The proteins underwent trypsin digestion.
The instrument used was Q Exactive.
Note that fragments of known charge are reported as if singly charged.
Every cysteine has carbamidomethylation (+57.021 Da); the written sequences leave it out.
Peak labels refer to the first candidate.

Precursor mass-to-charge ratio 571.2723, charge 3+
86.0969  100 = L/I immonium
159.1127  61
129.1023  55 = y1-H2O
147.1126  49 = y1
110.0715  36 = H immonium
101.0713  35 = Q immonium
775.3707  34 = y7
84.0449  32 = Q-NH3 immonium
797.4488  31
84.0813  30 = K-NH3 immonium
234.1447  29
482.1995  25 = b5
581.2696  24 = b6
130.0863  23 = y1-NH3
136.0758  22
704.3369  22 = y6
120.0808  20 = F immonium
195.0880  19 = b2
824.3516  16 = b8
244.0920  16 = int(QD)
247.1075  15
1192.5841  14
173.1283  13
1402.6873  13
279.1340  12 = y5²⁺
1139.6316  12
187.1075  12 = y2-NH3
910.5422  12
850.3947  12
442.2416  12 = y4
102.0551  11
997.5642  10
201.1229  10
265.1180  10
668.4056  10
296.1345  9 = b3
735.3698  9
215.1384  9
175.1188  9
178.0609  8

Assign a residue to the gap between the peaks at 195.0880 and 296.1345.
Spacing 101.0465 -> threonine (T), residue mass 101.0477.

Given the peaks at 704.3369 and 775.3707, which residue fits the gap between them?
The separation is 71.0338, consistent with alanine (A) at residue mass 71.0371.

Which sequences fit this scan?
GHTDAVQDLAFDHTGK (prob. 0.99)

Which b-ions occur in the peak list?
b2, b3, b5, b6 and b8.

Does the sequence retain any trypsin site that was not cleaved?
None present.